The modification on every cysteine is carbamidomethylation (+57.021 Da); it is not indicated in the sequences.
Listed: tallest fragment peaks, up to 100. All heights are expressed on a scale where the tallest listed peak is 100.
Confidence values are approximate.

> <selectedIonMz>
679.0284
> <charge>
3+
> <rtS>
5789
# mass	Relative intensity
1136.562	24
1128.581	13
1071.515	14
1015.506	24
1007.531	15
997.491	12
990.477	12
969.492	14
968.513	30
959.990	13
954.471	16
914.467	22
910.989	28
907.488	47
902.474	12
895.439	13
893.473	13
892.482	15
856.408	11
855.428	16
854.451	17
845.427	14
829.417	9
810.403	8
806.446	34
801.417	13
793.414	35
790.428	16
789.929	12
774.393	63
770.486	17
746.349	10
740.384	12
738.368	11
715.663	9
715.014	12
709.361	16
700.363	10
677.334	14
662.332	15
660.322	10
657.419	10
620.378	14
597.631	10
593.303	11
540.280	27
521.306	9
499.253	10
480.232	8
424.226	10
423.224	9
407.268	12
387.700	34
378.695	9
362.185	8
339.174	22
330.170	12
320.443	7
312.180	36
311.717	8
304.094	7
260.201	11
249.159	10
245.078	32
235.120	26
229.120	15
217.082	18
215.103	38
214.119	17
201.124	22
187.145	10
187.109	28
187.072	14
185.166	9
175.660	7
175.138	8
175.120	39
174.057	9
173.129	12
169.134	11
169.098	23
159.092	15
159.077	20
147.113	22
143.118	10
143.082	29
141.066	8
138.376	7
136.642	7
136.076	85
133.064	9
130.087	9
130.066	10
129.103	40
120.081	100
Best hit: VDLESRVDTLTGEVNFLK (0.99)
Modified residues: none | Precursor mass error: +0.0 ppm | Intensity explained: 34% | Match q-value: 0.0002 | Neutral mass: 2034.063 Da | Order not shown by the fragments: S5-R6, V7-D8, G12-E13
Matched peaks: 120.081: Imm-F | 907.488: y8 | 129.103: y1-H2O | 215.103: b2 | 806.446: y7 | 968.513: y17(2+) | 187.109: a2 | 910.989: y16(2+) | 1015.506: b9 | 147.113: y1 | 914.467: b8 | 854.451: y15(2+) | 790.428: y14(2+) iso1 | 620.378: y5 | 959.990: y17-NH3(2+) | 1128.581: b10 | 997.491: b9-H2O | 789.929: y14(2+) | 407.268: y3 | 902.474: y16-NH3(2+) | 260.201: y2 | 499.253: b9-H2O(2+) | 700.363: b6 | 521.306: y4 | 130.087: y1-NH3

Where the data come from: Proteolysis was carried out with trypsin. Spectra were acquired on Q Exactive HF.